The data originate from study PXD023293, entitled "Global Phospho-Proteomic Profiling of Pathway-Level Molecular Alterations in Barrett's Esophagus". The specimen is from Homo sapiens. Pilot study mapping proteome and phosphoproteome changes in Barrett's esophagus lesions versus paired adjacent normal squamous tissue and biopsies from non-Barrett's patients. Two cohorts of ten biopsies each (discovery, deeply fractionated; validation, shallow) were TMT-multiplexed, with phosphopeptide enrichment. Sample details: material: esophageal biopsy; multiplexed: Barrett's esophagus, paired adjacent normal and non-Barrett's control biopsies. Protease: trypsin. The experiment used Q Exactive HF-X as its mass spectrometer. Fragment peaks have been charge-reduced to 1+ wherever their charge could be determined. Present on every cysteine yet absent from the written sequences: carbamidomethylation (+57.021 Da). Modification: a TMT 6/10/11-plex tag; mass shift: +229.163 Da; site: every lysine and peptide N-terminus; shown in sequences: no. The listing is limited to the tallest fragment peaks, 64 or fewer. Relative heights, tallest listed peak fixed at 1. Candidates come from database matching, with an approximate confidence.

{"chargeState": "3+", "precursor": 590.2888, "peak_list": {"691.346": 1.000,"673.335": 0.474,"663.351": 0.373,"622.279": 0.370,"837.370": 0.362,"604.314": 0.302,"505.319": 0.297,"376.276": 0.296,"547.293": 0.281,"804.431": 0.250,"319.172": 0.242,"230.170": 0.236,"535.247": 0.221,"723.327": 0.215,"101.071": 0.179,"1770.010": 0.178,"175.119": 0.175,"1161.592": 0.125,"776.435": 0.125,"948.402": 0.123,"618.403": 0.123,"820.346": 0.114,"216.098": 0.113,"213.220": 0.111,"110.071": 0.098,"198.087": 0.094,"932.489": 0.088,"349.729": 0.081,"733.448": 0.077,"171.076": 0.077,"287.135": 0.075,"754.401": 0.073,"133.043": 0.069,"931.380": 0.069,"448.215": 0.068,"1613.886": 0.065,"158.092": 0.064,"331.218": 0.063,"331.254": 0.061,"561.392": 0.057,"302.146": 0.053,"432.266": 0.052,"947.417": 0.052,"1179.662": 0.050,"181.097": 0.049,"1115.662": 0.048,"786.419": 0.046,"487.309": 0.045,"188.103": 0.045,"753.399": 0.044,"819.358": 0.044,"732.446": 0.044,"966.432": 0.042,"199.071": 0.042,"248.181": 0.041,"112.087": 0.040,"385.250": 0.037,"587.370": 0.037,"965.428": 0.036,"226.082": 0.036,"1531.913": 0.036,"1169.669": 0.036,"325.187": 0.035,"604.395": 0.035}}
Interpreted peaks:
101.07 → Q immonium
112.09 → R-NH3 immonium
158.09 → y1-NH3
175.12 → y1
216.10 → y4-NH3++
230.17 → cleaved tag
302.15 → y3-NH3
319.17 → y3
331.22 → b1
432.27 → b2
448.22 → y4
535.25 → y5
547.29 → b3
604.31 → b4
622.28 → y6
663.35 → a5
673.34 → b5-H2O
691.35 → b5
723.33 → y7
776.44 → a6
786.42 → b6-H2O
804.43 → b6
819.36 → y8-H2O
820.35 → y8-NH3
837.37 → y8
932.49 → b7
947.42 → y9-H2O
948.40 → y9-NH3
965.43 → y9
966.43 → y9 iso1
Peptide: TTDGSLQNTSSEGSR (0.99)
Elemental formula: C66[13C]4H118N21[15N]O31
Calculated monoisotopic mass: 1767.8438 Da
Error: +0.4 ppm
Explained intensity: 68%
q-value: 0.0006
From protein: Isoform 1 of Fragile X messenger ribonucleoprotein 1 (FMR1, Q06787-2)
Location: 552-566